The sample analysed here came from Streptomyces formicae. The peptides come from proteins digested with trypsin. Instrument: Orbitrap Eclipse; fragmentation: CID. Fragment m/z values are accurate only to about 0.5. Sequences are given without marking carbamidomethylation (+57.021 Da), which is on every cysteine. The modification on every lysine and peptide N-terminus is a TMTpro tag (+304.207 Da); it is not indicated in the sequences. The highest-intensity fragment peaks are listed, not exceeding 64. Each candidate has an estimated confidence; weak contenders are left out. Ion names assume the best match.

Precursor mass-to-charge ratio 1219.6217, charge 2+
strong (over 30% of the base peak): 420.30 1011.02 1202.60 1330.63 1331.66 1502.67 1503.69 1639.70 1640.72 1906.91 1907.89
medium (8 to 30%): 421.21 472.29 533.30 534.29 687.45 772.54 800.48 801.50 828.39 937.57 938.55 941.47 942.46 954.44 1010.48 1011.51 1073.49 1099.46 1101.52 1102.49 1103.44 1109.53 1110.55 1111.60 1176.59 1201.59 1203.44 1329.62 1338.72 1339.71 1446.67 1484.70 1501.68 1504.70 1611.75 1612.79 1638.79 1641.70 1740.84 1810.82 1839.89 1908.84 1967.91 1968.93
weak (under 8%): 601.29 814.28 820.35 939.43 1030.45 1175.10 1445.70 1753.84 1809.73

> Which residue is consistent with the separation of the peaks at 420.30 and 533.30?
The gap amounts to 113.00; the matching residue is leucine or isoleucine (L/I) at residue mass 113.08.

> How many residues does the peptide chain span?
Peptide length = 20 residues.

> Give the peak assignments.
472.29 = y4, 601.29 = y5, 941.47 = y9, 1101.52 = y10, 1329.62 = y12, 1501.68 = y14, 1638.79 = y15, 820.35 = y15^2, 1010.48 = y19^2, 420.30 = b1, 533.30 = b2, 687.45 = b4, 800.48 = b5, 937.57 = b6, 1109.53 = b8, 1484.70 = y14-NH3, 772.54 = a5, 421.21 = b1 isotope, 534.29 = b2 isotope, 801.50 = b5 isotope, 1110.55 = b8 isotope

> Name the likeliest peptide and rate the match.
DLPGIHGDEVCGALVEEPAR
Chance of being right: 99%
Close rivals: none found

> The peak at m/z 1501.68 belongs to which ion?
m/z 1501.68 is assigned as y14, that is, the last 14 residues (GDEVCGALVEEPAR), charge 1+.

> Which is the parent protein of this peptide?
Two-component response regulator (KY5_7446, A0A291QLV7), residues 49 to 68.

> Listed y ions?
y4, y5, y9, y10, y12, y14, y15 and y19.

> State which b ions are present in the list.
b1, b2, b4, b5, b6 and b8.